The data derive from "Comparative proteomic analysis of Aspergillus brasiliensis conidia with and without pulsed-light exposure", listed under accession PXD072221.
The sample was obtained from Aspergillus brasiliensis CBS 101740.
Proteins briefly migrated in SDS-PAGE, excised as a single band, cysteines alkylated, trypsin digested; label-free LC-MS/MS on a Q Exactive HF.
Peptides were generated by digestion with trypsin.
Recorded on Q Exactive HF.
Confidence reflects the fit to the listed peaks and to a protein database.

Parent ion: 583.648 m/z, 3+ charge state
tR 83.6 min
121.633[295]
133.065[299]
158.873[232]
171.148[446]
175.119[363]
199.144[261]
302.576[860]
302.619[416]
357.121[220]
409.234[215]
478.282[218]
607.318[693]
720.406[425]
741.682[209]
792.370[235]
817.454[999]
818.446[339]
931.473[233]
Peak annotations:
- 175.119: y1 +R
- 478.282: y3 +LW(kyn)
- 607.318: y4 +E
- 720.406: y5 +L
- 817.454: y6 +P
- 409.234: y6 2+
- 199.144: b2 +VV
- 818.446: b8
- 171.148: a2
Possible peptides: {"VVNSASFLNPLELW(kyn)R": "very likely"}
PTMs: oxidation to kynurenine on W14
Calculated monoisotopic mass: 1747.9257 Da
Bonds covered: 7 of 14
Species: Aspergillus brasiliensis